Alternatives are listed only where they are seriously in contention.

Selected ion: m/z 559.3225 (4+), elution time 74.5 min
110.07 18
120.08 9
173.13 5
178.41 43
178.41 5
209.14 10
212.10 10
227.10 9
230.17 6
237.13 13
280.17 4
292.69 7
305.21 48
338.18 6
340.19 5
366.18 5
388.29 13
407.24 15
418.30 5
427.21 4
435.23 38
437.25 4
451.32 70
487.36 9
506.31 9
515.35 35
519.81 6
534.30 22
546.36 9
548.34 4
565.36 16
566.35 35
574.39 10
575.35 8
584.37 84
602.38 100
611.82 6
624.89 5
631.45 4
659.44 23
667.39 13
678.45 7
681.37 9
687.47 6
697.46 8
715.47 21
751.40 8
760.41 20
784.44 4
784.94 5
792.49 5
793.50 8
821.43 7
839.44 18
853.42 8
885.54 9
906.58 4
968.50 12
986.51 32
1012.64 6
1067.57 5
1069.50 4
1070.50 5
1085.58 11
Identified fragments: 602.38 = b3, 584.37 = b3-H2O, 451.32 = y1, 305.21 = intact tag, 435.23 = internal-PSLH, 515.35 = b2, 566.35 = y2, 986.51 = y6, 534.30 = internal-PSLHV, 715.47 = b4, 760.41 = y11++, 110.07 = imm(H), 839.44 = y5, 667.39 = y3, 237.13 = internal-HV, 968.50 = y6-H2O, 1085.58 = y7, 209.14 = internal-HV-CO, 574.39 = a3, 681.37 = internal-PSLHVF, 120.08 = imm(F), 487.36 = a2, 751.40 = y11-H2O++, 575.35 = b8++, 697.46 = b4-H2O, 821.43 = y5-H2O, 338.18 = internal-SLH, 1012.64 = b7, 611.82 = y8++, 687.47 = a4, 1067.57 = y7-H2O, 624.89 = b9++, 784.94 = b12++ isotope, 437.25 = internal-SLHV, 548.34 = y2-H2O, 784.44 = b12++
Possible identities:
#1 [+304.2071]-PLSLPSLHVFGDTDK[+304.2071] - high, 99%
Modified residues: a TMTpro tag on the N-terminus and a TMTpro tag on K15; Elemental formula: C90[13C]14H166N20[15N]4O29; Theoretical neutral mass: 2233.2604 Da; Precursor error: +0.2 ppm; Matched intensity: 74%; Backbone bonds with an ion: 10 of 14; Protein match: Esterase OVCA2 (OVCA2, Q8WZ82); Protein positions: 166-180; Measured neutral mass: 2233.261 Da; Order not shown by the fragments: P1-L2, P5-L7, G11-D12

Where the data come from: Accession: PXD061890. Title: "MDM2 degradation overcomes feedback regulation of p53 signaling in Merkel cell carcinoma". Taxon: Homo sapiens. Digestion: trypsin. Instrument and fragmentation method: Orbitrap Fusion Lumos, HCD.